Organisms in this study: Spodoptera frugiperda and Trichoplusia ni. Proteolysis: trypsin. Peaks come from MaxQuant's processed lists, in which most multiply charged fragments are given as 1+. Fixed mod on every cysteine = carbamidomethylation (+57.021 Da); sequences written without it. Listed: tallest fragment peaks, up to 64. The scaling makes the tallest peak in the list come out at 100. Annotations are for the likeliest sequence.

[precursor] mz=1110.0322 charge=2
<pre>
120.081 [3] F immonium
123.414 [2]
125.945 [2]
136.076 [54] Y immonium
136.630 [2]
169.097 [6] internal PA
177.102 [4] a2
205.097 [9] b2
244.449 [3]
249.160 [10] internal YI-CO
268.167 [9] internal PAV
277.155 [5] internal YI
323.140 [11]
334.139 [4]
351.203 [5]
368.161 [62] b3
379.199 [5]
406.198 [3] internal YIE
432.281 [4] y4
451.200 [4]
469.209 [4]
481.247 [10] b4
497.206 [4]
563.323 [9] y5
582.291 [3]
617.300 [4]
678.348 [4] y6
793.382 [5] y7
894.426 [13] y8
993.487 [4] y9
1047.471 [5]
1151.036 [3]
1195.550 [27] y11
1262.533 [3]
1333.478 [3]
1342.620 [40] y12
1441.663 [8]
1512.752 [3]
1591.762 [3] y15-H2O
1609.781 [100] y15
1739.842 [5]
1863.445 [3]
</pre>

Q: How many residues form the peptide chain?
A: 20 residues long.

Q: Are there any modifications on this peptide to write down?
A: None to report.

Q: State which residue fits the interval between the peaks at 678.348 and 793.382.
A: The gap equals 115.034 and corresponds to aspartate (D), which has a residue mass of 115.027.

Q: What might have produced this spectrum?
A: GFYIEPAVFSDVTDDMTIAK - 99%

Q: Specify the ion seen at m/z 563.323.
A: The ion observed at m/z 563.323 is y5. It represents the last 5 residues (MTIAK), charge 1+.

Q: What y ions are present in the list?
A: y4, y5, y6, y7, y8, y9, y11, y12 and y15.